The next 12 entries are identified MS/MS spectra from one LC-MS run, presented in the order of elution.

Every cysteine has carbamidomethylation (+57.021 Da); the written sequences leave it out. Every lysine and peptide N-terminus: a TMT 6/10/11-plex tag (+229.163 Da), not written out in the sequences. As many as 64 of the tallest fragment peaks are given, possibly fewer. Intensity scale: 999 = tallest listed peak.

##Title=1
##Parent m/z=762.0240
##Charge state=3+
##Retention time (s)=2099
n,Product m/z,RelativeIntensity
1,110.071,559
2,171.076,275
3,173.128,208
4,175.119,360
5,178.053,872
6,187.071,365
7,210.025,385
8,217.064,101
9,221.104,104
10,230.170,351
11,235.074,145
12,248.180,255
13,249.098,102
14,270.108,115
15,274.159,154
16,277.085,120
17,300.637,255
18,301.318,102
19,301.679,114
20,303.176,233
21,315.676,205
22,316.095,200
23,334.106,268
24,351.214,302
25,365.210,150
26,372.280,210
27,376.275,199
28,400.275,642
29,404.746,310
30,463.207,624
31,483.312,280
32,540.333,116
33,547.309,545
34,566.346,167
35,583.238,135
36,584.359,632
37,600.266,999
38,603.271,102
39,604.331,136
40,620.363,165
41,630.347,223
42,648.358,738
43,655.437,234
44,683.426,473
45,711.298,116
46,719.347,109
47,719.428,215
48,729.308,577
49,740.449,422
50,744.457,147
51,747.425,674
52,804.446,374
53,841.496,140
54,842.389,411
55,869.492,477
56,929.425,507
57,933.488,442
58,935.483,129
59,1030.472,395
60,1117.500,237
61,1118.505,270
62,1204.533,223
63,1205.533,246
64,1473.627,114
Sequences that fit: {"GLM[Oxidation]TVGEM[Oxidation]SSTSLEHCQR": "99%"}
Calculated monoisotopic mass: 2283.0496 Da | Precursor error: +0.2 ppm | Backbone bonds with an ion: 16 of 17
Annotation:
110.07 → immonium H
175.12 → y_1
187.07 → int GE
217.06 → int M[Oxidation]S-H2O
230.17 → cleaved tag
235.07 → int M[Oxidation]S
277.09 → int EM[Oxidation]
300.64 → y_4++
303.18 → y_2
316.10 → int GEM[Oxidation]-H2O
334.11 → int GEM[Oxidation]
372.28 → a_2
400.28 → b_2
463.21 → y_3
483.31 → b_3-CH4SO
547.31 → b_3
583.24 → y_4-NH3
584.36 → b_4-CH4SO
600.27 → y_4
620.36 → a_4
630.35 → b_4-H2O
648.36 → b_4
683.43 → b_5-CH4SO
711.30 → y_5-H2O
719.43 → a_5
729.31 → y_5
740.45 → b_6-CH4SO
747.43 → b_5
804.45 → b_6
842.39 → y_6
869.49 → b_7-CH4SO
929.43 → y_7
933.49 → b_7
1030.47 → y_8
1117.50 → y_9
1118.51 → y_9 13C
1204.53 → y_10
1205.53 → y_10 13C
1473.63 → y_13-CH4SO

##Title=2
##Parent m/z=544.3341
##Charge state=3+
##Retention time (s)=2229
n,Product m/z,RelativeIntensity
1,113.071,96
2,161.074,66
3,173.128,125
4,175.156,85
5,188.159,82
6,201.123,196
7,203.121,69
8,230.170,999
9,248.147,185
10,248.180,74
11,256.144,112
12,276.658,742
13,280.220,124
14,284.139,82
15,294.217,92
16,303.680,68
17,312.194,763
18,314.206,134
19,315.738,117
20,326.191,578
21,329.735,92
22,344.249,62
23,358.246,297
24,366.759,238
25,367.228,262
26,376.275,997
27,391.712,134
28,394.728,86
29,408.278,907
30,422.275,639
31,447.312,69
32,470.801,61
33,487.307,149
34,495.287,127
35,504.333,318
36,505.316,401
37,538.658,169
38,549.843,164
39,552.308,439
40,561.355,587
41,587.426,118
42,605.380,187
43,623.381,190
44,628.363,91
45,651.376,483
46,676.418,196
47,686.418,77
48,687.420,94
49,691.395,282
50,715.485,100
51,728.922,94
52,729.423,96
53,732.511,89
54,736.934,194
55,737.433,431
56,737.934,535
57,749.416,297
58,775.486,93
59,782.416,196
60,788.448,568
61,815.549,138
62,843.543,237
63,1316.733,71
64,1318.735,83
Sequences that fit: {"KAGQPWEK": "99%"}
Calculated monoisotopic mass: 1629.9811 Da | Precursor error: -0.4 ppm | Backbone bonds with an ion: 7 of 7
Annotation:
230.17 → cleaved tag
294.22 → b_1++
329.74 → b_2++
358.25 → b_3++
376.28 → y_1
394.73 → y_4++
422.28 → b_4++
470.80 → b_5++
487.31 → y_2-H2O
505.32 → y_2
538.66 → parent-NH3+++
587.43 → b_1
628.36 → b_7++
691.40 → y_3
715.49 → b_3
788.45 → y_4
815.55 → a_4
843.54 → b_4

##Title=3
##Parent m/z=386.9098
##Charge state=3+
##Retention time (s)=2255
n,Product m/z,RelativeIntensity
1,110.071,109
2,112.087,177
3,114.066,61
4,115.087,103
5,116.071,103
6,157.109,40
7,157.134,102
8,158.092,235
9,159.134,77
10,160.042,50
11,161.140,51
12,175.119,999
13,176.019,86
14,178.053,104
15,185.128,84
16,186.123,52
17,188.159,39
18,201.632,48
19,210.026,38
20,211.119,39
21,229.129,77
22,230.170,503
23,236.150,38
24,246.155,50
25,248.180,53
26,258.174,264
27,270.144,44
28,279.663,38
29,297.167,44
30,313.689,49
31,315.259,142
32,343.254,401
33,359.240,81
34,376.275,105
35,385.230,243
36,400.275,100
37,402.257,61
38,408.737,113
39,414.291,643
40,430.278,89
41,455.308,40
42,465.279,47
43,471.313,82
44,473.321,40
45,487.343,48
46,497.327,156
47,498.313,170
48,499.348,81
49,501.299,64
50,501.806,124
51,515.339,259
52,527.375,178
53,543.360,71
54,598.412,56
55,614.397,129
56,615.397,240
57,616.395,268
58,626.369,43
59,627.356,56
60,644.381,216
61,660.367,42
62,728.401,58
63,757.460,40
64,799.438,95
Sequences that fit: {"LATELARR": "99%"}
Calculated monoisotopic mass: 1157.7083 Da | Precursor error: -0.7 ppm | Backbone bonds with an ion: 6 of 7
Annotation:
112.09 → immonium R-NH3
157.11 → y_1-H2O
157.13 → int LA-CO
158.09 → y_1-NH3
175.12 → y_1
185.13 → int LA
201.63 → y_3++
230.17 → cleaved tag
258.17 → y_4++
313.69 → y_5-H2O++
315.26 → a_1
343.25 → b_1
385.23 → y_3-NH3
402.26 → y_3
408.74 → y_7++
414.29 → b_2
487.34 → a_3
497.33 → b_3-H2O
498.31 → y_4-NH3
515.34 → b_3
626.37 → b_4-H2O
627.36 → y_5-NH3
644.38 → b_4
728.40 → y_6-NH3
757.46 → b_5
799.44 → y_7-NH3

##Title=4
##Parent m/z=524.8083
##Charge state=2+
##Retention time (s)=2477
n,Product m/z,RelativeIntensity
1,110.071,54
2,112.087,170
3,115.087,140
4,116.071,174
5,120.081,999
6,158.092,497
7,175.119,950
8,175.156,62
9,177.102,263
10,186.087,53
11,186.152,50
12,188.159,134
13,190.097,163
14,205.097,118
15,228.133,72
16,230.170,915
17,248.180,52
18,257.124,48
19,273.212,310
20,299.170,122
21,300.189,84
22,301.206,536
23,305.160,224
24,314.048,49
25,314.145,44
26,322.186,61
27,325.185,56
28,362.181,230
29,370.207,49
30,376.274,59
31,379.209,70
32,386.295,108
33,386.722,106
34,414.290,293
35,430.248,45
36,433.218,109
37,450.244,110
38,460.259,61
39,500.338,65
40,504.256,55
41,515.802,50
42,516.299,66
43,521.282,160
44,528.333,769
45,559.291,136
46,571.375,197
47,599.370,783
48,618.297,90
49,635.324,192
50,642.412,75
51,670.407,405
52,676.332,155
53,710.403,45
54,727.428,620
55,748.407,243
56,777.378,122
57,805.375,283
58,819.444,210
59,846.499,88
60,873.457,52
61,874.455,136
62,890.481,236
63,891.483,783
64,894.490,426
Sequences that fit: {"ALNAAGFR": "99%"}
Calculated monoisotopic mass: 1047.6028 Da | Precursor error: -0.7 ppm | Backbone bonds with an ion: 7 of 7
Annotation:
112.09 → immonium R-NH3
120.08 → immonium F
158.09 → y_1-NH3
175.12 → y_1
177.10 → int GF-CO
186.09 → int NA
205.10 → int GF
228.13 → int LN
230.17 → cleaved tag
257.12 → int NAA
273.21 → a_1
299.17 → int LNA
301.21 → b_1
305.16 → y_2-NH3
314.15 → int NAAG
322.19 → y_2
362.18 → y_3-NH3
370.21 → int LNAA
379.21 → y_3
386.30 → a_2
414.29 → b_2
433.22 → y_4-NH3
450.24 → y_4
500.34 → a_3
504.26 → y_5-NH3
515.80 → parent-H2O++
516.30 → parent-NH3++
521.28 → y_5
528.33 → b_3
571.38 → a_4
599.37 → b_4
618.30 → y_6-NH3
635.32 → y_6
642.41 → a_5
670.41 → b_5
710.40 → b_6-NH3
727.43 → b_6
748.41 → y_7

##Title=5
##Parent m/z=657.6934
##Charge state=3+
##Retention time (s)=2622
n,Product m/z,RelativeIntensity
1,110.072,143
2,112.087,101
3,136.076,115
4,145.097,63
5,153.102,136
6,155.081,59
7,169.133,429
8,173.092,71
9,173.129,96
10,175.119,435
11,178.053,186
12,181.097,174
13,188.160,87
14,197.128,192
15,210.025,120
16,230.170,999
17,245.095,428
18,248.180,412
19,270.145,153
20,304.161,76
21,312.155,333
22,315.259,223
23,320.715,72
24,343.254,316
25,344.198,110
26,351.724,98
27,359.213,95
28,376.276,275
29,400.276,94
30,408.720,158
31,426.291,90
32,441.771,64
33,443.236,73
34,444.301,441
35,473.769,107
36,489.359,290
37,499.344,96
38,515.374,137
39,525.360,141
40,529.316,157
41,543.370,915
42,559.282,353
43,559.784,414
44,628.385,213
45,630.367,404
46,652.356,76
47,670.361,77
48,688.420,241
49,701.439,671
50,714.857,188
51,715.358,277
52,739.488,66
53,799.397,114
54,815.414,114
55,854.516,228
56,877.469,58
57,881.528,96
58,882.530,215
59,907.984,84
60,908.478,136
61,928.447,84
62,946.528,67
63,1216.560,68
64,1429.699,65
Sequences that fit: {"ITVPVDATEEQVRER": "99%"}
Calculated monoisotopic mass: 1970.0636 Da | Precursor error: -2.6 ppm | Backbone bonds with an ion: 9 of 14
Annotation:
112.09 → immonium R-NH3
175.12 → y_1
230.17 → cleaved tag
304.16 → y_2
312.16 → int PVD
315.26 → a_1
343.25 → b_1
344.20 → y_5++
408.72 → y_6++
426.29 → b_2-H2O
443.24 → y_3-NH3
444.30 → b_2
515.37 → a_3
525.36 → b_3-H2O
543.37 → b_3
559.28 → y_9++
559.78 → y_9++ 13C
670.36 → y_5-NH3
714.86 → y_12++
715.36 → y_12++ 13C
739.49 → b_5
854.52 → b_6
928.45 → y_7-NH3

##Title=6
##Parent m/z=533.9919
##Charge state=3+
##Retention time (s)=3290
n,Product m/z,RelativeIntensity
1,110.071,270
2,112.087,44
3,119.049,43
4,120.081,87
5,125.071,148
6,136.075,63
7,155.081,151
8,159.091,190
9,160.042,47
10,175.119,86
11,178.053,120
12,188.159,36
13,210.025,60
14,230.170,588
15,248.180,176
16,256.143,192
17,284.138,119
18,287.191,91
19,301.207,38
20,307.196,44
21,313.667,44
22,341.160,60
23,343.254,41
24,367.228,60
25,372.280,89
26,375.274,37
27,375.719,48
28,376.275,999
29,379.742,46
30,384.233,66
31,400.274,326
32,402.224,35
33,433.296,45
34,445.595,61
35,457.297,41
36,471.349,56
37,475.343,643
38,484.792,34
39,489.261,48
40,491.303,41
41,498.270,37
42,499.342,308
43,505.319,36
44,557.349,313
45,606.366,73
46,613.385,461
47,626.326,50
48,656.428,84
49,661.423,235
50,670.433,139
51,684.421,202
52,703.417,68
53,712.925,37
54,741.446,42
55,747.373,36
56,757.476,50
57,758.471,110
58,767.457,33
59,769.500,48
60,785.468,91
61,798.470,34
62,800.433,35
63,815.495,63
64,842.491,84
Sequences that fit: {"GLVNATGPWVK": "99%"}
Calculated monoisotopic mass: 1598.9550 Da | Precursor error: -0.7 ppm | Backbone bonds with an ion: 10 of 10
Annotation:
155.08 → int GP
159.09 → immonium W
230.17 → cleaved tag
256.14 → int PW-CO
284.14 → int PW
287.19 → b_1
341.16 → int GPW
372.28 → a_2
376.28 → y_1
379.74 → y_4++
400.27 → b_2
471.35 → a_3
475.34 → y_2
499.34 → b_3
613.39 → b_4
656.43 → a_5
661.42 → y_3
684.42 → b_5
741.45 → y_4-NH3
757.48 → a_6
758.47 → y_4
767.46 → b_6-H2O
785.47 → b_6
798.47 → y_5-NH3
815.50 → y_5
842.49 → b_7

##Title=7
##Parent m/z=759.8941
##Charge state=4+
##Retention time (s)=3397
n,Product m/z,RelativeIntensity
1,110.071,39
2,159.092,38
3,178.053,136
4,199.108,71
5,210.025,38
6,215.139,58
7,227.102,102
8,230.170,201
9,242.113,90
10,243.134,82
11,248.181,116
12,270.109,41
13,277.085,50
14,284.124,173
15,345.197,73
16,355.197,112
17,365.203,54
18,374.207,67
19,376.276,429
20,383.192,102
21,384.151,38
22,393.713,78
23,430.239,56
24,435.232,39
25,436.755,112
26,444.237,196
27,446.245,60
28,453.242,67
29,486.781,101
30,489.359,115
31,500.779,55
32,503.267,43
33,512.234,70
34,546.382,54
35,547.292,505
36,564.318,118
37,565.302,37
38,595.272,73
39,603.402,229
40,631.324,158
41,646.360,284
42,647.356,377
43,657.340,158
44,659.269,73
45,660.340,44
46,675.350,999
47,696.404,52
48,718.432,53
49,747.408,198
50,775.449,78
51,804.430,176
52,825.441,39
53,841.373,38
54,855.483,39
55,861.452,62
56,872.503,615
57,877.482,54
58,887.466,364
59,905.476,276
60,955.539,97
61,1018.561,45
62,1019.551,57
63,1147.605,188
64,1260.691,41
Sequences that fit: {"TTDVTGTIELPEGVEM[Oxidation]VM[Oxidation]PGDNIK": "99%"}
Calculated monoisotopic mass: 3035.5449 Da | Precursor error: +0.8 ppm | Backbone bonds with an ion: 14 of 23
Annotation:
199.11 → int PE-CO
215.14 → int TI
227.10 → int PE
230.17 → cleaved tag
243.13 → int IE
270.11 → int PGD
277.09 → int EM[Oxidation]
284.12 → int PEG
376.28 → y_1
383.19 → int PEGV
384.15 → int PGDN
436.76 → y_6++
489.36 → y_2
512.23 → int PEGVE
547.29 → b_3
603.40 → y_3
646.36 → b_4
659.27 → int PEGVEM[Oxidation]
718.43 → y_4
747.41 → b_5
775.45 → y_5
804.43 → b_6
855.48 → y_6-NH3
872.50 → y_6
877.48 → a_7
887.47 → b_7-H2O
905.48 → b_7
955.54 → y_7-CH4SO
1018.56 → b_8
1147.61 → b_9
1260.69 → b_10

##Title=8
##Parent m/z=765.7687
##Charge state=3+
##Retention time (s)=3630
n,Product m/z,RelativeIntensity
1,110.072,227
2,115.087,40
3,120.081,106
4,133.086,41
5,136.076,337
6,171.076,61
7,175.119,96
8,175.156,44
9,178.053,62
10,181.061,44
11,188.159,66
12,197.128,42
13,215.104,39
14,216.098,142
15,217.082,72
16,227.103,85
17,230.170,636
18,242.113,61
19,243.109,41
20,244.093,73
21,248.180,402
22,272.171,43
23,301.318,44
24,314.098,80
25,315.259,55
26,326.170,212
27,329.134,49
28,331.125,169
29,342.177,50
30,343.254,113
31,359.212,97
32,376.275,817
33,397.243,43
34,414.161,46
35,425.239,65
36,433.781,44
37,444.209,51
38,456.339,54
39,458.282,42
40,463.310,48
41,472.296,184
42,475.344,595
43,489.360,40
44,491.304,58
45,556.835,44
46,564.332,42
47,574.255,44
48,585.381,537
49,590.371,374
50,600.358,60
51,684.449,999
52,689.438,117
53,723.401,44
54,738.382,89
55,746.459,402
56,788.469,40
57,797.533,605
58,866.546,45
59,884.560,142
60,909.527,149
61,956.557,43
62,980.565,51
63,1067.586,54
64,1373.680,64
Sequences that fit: {"EILVISQDTSAYGVDVK": "99%"}
Calculated monoisotopic mass: 2294.2775 Da | Precursor error: +2.9 ppm | Backbone bonds with an ion: 14 of 16
Annotation:
136.08 → immonium Y
215.10 → int VD
216.10 → int SQ
217.08 → int DT
230.17 → cleaved tag
244.09 → int QD
331.13 → int SQD
359.21 → b_1
376.28 → y_1
444.21 → int ISQD
472.30 → b_2
475.34 → y_2
585.38 → b_3
590.37 → y_3
684.45 → b_4
689.44 → y_4
746.46 → y_5
797.53 → b_5
866.55 → b_6-H2O
884.56 → b_6
909.53 → y_6
980.57 → y_7
1067.59 → y_8

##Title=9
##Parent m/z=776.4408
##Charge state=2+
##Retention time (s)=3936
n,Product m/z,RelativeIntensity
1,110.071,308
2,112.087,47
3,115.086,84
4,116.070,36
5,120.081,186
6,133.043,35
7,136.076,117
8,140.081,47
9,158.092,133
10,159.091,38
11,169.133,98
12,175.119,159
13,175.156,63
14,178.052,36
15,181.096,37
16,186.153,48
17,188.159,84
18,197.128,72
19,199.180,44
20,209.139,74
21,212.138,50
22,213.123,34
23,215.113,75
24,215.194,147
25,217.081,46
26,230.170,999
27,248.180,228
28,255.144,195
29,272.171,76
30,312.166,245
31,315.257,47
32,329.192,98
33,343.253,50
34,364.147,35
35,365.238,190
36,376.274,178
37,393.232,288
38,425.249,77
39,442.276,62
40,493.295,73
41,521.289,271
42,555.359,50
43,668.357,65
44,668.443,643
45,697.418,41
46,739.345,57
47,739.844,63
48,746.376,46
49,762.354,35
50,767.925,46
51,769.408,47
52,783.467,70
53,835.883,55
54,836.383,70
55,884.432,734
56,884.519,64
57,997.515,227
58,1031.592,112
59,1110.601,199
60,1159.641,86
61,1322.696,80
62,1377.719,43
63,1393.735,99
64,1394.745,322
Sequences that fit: {"YQFTDILLGPR": "99%"}
Calculated monoisotopic mass: 1550.8660 Da | Precursor error: +0.7 ppm | Backbone bonds with an ion: 10 of 10
Annotation:
112.09 → immonium R-NH3
120.08 → immonium F
136.08 → immonium Y
158.09 → y_1-NH3
175.12 → y_1
217.08 → int TD
230.17 → cleaved tag
255.14 → y_2-NH3
272.17 → y_2
312.17 → y_3-NH3
329.19 → y_3
364.15 → int FTD
365.24 → a_1
393.23 → b_1
425.25 → y_4-NH3
442.28 → y_4
493.30 → a_2
521.29 → b_2
555.36 → y_5
668.36 → b_3
668.44 → y_6
767.93 → parent-NH3++
769.41 → b_4
783.47 → y_7
884.43 → b_5
884.52 → y_8
997.52 → b_6
1031.59 → y_9
1110.60 → b_7
1159.64 → y_10

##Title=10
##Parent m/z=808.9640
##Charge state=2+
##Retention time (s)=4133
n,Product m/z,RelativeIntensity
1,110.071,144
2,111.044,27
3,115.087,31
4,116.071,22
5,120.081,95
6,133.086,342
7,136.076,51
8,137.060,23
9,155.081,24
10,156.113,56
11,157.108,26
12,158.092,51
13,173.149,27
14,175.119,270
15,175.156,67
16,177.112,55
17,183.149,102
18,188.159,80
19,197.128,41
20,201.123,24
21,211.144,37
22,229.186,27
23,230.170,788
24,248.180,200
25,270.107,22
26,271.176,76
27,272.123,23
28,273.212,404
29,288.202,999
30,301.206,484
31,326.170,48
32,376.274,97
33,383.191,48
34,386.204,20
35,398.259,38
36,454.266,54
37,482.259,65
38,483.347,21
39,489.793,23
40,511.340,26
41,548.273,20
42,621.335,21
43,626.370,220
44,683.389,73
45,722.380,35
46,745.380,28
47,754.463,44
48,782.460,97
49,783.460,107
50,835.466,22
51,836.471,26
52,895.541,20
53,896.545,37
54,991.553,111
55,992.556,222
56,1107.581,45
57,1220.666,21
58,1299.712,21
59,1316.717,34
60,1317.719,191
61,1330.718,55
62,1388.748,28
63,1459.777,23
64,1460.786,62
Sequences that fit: {"APIDGVITAFDLR": "99%"}
Calculated monoisotopic mass: 1615.9136 Da | Precursor error: -0.1 ppm | Backbone bonds with an ion: 10 of 12
Annotation:
120.08 → immonium F
157.11 → y_1-H2O
158.09 → y_1-NH3
175.12 → y_1
183.15 → int PI-CO
211.14 → int PI
230.17 → cleaved tag
271.18 → y_2-NH3
272.12 → int DGV
273.21 → a_1
288.20 → y_2
301.21 → b_1
326.17 → int PID
383.19 → int PIDG
386.20 → y_3-NH3
398.26 → b_2
482.26 → int PIDGV
483.35 → a_3
511.34 → b_3
621.34 → y_5
626.37 → b_4
683.39 → b_5
722.38 → y_6
754.46 → a_6
782.46 → b_6
835.47 → y_7
895.54 → b_7
991.55 → y_9
1316.72 → y_12

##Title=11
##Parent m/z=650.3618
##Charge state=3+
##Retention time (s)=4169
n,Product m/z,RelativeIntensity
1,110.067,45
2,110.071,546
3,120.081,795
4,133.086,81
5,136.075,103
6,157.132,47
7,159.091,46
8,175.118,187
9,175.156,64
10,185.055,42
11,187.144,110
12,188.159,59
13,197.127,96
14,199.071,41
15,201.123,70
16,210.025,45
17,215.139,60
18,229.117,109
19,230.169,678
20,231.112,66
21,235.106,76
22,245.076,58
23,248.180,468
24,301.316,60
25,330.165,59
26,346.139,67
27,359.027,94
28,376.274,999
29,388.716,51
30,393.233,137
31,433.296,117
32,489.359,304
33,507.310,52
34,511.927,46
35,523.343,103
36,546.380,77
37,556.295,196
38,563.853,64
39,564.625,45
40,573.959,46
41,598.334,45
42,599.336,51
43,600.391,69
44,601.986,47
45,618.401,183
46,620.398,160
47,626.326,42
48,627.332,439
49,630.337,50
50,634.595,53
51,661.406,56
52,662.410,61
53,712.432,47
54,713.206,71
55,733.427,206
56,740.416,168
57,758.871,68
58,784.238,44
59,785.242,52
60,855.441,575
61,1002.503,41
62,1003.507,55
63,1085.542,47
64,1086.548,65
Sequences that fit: {"YYAIDFTLDEIK": "99%"}
Calculated monoisotopic mass: 1948.0599 Da | Precursor error: +1.9 ppm | Backbone bonds with an ion: 10 of 11
Annotation:
120.08 → immonium F
136.08 → immonium Y
187.14 → int TL-CO
197.13 → int TL-H2O
201.12 → int ID-CO
215.14 → int TL
229.12 → int ID
230.17 → cleaved tag
235.11 → int YA
245.08 → int DE
330.17 → int TLD
376.27 → y_1
393.23 → b_1
489.36 → y_2
556.30 → b_2
599.34 → a_3
600.39 → y_3-H2O
618.40 → y_3
627.33 → b_3
733.43 → y_4
740.42 → b_4
855.44 → b_5
1002.50 → b_6
1085.54 → b_7-H2O

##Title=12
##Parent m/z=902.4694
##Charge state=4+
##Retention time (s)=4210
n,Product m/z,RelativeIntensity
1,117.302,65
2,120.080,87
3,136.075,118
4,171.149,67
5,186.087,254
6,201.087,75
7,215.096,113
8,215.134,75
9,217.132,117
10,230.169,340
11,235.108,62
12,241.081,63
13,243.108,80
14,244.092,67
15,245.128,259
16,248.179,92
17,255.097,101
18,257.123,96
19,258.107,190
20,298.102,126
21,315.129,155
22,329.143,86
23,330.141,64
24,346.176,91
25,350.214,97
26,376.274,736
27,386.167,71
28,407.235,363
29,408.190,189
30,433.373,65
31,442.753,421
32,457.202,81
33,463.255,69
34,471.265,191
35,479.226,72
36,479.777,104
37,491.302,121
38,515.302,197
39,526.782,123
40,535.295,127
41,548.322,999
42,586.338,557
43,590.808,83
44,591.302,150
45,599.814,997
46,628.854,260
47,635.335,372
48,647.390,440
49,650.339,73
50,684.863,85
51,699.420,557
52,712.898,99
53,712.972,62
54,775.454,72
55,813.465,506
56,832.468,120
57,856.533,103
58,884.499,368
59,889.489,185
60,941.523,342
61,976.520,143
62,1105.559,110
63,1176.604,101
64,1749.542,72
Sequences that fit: {"AVDAINAGQEAVVVLDQTPFYAESGGQVGDK": "99%"}
Calculated monoisotopic mass: 3605.8619 Da | Precursor error: -3.7 ppm | Backbone bonds with an ion: 16 of 30
Annotation:
120.08 → immonium F
136.08 → immonium Y
186.09 → int NA
201.09 → int EA
217.13 → int PF-CO
230.17 → cleaved tag
235.11 → int YA
243.11 → int NAG
244.09 → int DQ
245.13 → int PF
257.12 → int AGQ
258.11 → int QE
315.13 → int GQE
329.14 → int QEA
330.14 → int SGGQ
346.18 → int TPF
376.27 → y_1
386.17 → int AGQE
408.19 → int PFY
479.23 → int PFYA
491.30 → y_2
515.30 → b_3
548.32 → y_3
586.34 → b_4
647.39 → y_4
699.42 → b_5
775.45 → y_5
813.47 → b_6
832.47 → y_6
884.50 → b_7
889.49 → y_7
941.52 → b_8
976.52 → y_8
1105.56 → y_9
1176.60 → y_10

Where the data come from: enzyme=trypsin.